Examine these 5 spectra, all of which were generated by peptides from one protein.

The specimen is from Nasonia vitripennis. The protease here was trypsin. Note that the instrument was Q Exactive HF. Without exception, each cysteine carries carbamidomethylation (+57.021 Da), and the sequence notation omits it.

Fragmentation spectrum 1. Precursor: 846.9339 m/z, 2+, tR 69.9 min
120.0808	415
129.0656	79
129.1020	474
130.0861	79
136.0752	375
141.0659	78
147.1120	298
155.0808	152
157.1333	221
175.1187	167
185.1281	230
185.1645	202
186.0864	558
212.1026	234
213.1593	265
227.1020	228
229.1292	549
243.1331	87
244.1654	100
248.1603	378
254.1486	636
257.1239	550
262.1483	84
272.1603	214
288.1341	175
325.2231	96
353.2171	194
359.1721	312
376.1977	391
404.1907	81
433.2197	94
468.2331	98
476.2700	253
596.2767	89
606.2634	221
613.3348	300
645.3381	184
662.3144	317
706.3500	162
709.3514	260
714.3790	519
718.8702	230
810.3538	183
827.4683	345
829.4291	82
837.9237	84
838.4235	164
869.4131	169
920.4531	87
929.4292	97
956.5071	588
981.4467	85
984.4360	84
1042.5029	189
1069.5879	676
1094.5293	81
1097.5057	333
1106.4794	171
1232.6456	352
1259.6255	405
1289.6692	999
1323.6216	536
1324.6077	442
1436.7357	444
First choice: GAGAFGYLEITHDITK
Est. probability: 0.99
Explained peaks: 120.08 (F immonium) | 129.07 (b2) | 129.10 (y1-H2O) | 130.09 (y1-NH3) | 136.08 (Y immonium) | 147.11 (y1) | 186.09 (b3) | 229.13 (a4) | 243.13 (internal LE) | 248.16 (y2) | 257.12 (b4) | 376.20 (a5) | 404.19 (b5) | 476.27 (y4) | 606.26 (b7-H2O) | 613.33 (y5) | 645.34 (y11^2) | 714.38 (y6) | 718.87 (y12^2) | 827.47 (y7) | 837.92 (p-H2O^2) | 838.42 (p-NH3^2) | 956.51 (y8) | 1069.59 (y9) | 1232.65 (y10) | 1289.67 (y11) | 1436.74 (y12)

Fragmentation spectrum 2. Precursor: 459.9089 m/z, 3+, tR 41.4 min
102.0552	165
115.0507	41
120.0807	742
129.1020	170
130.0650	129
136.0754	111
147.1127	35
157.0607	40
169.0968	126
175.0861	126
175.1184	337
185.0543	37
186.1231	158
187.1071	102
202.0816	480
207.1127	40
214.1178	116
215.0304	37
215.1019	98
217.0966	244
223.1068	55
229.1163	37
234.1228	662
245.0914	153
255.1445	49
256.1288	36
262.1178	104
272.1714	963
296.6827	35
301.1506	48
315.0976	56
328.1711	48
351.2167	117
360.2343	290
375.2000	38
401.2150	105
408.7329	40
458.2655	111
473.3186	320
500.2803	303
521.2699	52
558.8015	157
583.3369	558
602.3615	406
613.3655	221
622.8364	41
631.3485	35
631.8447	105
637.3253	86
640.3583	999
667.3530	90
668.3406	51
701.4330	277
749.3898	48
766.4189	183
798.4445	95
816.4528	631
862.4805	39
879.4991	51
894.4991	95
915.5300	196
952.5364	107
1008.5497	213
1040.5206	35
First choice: NFSNVDVELGKR
Est. probability: 0.99
Explained peaks: 102.06 (E immonium) | 120.08 (F immonium) | 175.12 (y1) | 234.12 (a2) | 245.09 (b2-NH3) | 262.12 (b2) | 301.15 (internal SNV) | 351.22 (y6^2) | 360.23 (y3) | 408.73 (y7^2) | 458.27 (y8^2) | 473.32 (y4) | 558.80 (y10^2) | 602.36 (y5) | 701.43 (y6) | 798.44 (y7-H2O) | 816.45 (y7) | 915.53 (y8)
Probable second peptide in the scan: VNGRPLELVEPR, 3+, precursor 460.26. Ions: 214.12 (b2) | 272.17 (y2) | 401.22 (y3) | 500.28 (y4) | 613.37 (y5) | 766.42 (b7) | 879.50 (b8)

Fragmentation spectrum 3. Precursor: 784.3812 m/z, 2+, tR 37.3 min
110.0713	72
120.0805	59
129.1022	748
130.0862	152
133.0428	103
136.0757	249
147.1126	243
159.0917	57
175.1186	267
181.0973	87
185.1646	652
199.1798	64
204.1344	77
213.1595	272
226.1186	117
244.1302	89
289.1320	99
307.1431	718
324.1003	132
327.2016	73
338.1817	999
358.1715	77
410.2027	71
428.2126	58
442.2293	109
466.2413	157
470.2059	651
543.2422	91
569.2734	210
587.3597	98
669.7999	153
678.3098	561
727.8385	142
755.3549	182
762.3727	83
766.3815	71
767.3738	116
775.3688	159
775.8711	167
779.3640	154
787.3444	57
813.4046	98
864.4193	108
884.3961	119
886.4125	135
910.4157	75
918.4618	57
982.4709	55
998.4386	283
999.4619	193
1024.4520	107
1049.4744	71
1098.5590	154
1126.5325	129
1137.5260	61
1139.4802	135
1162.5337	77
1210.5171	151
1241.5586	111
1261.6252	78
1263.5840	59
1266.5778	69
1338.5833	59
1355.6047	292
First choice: LVNDKNEWVYCK
Est. probability: 0.99
Explained peaks: 129.10 (y1-H2O) | 130.09 (y1-NH3) | 133.04 (C(cam) immonium) | 136.08 (Y immonium) | 147.11 (y1) | 159.09 (W immonium) | 185.16 (a2) | 213.16 (b2) | 244.13 (internal DK) | 289.13 (y2-H2O) | 307.14 (y2) | 324.10 (internal YC) | 327.20 (b3) | 358.17 (internal NDK) | 442.23 (b4) | 470.21 (y3) | 569.27 (y4) | 678.31 (y10^2) | 727.84 (y11^2) | 755.35 (y5) | 775.37 (p-H2O^2) | 775.87 (p-NH3^2) | 813.40 (b7) | 884.40 (y6) | 982.47 (b8-NH3) | 998.44 (y7) | 1098.56 (b9) | 1126.53 (y8) | 1241.56 (y9) | 1261.63 (b10) | 1338.58 (y10-NH3) | 1355.60 (y10)

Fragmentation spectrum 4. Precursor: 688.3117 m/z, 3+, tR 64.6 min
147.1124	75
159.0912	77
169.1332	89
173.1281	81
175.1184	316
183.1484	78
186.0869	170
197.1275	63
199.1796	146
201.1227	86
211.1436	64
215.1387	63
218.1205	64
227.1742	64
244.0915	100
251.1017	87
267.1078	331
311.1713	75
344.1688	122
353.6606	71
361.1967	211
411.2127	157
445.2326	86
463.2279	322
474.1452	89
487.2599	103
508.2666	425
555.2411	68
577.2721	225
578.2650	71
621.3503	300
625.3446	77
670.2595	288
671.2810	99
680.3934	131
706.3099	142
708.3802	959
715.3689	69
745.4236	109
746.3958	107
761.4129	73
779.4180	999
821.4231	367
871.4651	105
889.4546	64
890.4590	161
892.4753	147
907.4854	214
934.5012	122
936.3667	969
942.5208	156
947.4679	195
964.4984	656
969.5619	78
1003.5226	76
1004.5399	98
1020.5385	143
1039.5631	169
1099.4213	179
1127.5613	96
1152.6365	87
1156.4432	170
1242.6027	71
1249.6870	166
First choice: HEPVNEDDYGQASLFWR
Est. probability: 0.99
Explained peaks: 159.09 (W immonium) | 169.13 (internal PV-CO) | 173.13 (internal SL-CO) | 175.12 (y1) | 186.09 (internal GQ) | 197.13 (internal PV) | 201.12 (internal SL) | 244.09 (internal NE) | 267.11 (b2) | 311.17 (internal PVN) | 344.17 (y2-NH3) | 353.66 (b6^2) | 361.20 (y2) | 445.23 (y7-H2O^2) | 463.23 (b4) | 474.15 (internal NEDD) | 508.27 (y3) | 555.24 (internal PVNED) | 577.27 (b5) | 621.35 (y4) | 706.31 (b6) | 708.38 (y5) | 761.41 (y6-H2O) | 779.42 (y6) | 890.46 (y7-NH3) | 907.49 (y7) | 936.37 (b8) | 947.47 (y8-NH3) | 964.50 (y8) | 1099.42 (b9) | 1127.56 (y9) | 1156.44 (b10)

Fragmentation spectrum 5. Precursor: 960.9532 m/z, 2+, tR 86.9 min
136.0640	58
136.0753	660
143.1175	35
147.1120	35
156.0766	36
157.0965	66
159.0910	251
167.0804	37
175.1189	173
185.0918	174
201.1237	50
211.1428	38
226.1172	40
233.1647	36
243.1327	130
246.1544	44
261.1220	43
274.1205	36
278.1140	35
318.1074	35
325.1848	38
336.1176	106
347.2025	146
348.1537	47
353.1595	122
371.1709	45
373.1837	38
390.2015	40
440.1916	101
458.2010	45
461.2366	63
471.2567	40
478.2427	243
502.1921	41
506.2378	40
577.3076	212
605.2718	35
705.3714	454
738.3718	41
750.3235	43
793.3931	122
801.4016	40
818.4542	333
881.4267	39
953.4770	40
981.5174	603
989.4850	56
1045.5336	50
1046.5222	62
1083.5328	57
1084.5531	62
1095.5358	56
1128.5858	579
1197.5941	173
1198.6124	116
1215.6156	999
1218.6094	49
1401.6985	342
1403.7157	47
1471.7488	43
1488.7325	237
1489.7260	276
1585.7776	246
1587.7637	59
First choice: GDYPSWSFYIQVMTAR
Est. probability: 0.99
Explained peaks: 136.08 (Y immonium) | 157.10 (internal PS-CO) | 159.09 (W immonium) | 167.08 (internal PS-H2O) | 175.12 (y1) | 185.09 (internal PS) | 246.15 (y2) | 261.12 (internal YP) | 274.12 (internal SW) | 318.11 (b3-H2O) | 336.12 (b3) | 347.20 (y3) | 348.15 (internal YPS) | 353.16 (internal PSW-H2O) | 371.17 (internal PSW) | 458.20 (internal PSWS) | 478.24 (y4) | 502.19 (b5-H2O) | 577.31 (y5) | 605.27 (internal PSWSF) | 705.37 (y6) | 793.39 (y13^2) | 818.45 (y7) | 981.52 (y8) | 1128.59 (y9) | 1197.59 (y10-H2O) | 1215.62 (y10) | 1401.70 (y11) | 1488.73 (y12) | 1489.73 (y12 isotope) | 1585.78 (y13)

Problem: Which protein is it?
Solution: Catalase (A0A7M7QCG1).

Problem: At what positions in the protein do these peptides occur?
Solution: GAGAFGYLEITHDITK (180-195), LVNDKNEWVYCK (324-335), GDYPSWSFYIQVMTAR (374-389), HEPVNEDDYGQASLFWR (534-550), NFSNVDVELGKR (583-594).

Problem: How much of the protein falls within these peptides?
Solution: In residues: 73 of 615, or 12%.